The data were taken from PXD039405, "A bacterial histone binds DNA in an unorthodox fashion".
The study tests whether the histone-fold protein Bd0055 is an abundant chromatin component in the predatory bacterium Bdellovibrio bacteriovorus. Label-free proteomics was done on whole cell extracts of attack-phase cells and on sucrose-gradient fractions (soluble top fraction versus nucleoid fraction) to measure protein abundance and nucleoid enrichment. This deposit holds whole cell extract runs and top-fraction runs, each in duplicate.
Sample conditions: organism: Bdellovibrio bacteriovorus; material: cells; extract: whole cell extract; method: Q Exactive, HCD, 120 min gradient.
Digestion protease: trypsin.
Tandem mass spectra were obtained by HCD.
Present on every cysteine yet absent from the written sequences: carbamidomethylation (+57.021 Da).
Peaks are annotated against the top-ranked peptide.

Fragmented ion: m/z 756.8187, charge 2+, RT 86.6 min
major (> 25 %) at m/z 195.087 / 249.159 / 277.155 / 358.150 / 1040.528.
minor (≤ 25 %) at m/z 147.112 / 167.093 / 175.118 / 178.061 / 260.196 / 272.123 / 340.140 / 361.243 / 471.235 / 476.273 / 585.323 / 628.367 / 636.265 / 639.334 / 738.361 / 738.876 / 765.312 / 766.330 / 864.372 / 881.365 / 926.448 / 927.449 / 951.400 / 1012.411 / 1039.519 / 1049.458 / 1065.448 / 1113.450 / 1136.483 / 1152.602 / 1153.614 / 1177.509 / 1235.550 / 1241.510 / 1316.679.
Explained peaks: {"175.118": "y1 +R", "881.365": "y7", "1012.411": "y8 +M", "1113.450": "y9 +T", "1241.510": "y11 +GA", "272.123": "b3 +DGV", "1049.458": "y9-CH4SO", "1177.509": "y11-CH4SO"}
Ranked matches: {"DGVGATMDSM[Oxidation]DLER": "good"}
Modifications: oxidation on M10
Intensity explained: 12%
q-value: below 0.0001
Protein match: Elongation factor G 2 (fusA2, Q6MP77)
Location: 47-60
Taxon: Bdellovibrio bacteriovorus
Looks chimeric with: YLVANSVEGMDADK, charge 2, m/z 756.36; its peaks: y1 147.112, b2 277.155, y6 636.265, y8 864.372, y9 951.400, y10 1065.448, y11 1136.483, y12 1235.550